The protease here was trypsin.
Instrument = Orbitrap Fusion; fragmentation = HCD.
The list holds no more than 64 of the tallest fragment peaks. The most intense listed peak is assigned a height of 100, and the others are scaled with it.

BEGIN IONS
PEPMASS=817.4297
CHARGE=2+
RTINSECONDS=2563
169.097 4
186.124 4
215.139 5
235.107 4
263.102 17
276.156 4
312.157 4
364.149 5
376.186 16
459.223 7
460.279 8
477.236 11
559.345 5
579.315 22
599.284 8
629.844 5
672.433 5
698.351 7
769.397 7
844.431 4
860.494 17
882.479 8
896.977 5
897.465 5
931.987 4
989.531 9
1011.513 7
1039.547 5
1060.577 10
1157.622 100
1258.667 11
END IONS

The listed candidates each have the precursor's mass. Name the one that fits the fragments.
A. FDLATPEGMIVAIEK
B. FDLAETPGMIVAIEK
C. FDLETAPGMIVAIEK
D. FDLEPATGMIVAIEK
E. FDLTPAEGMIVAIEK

Option E, FDLTPAEGMIVAIEK.

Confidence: near certain
Peak annotations: [(276.16, "y2+"), (460.28, "y4+"), (559.35, "y5+"), (672.43, "y6+"), (860.49, "y8+"), (989.53, "y9+"), (1060.58, "y10+"), (1157.62, "y11+"), (579.32, "y11++"), (1258.67, "y12+"), (629.84, "y12++"), (263.10, "b2+"), (376.19, "b3+"), (477.24, "b4+"), (459.22, "b4-H2O+"), (235.11, "a2+"), (169.10, "internal PA"), (215.14, "internal LT"), (599.28, "internal PAEGMI")]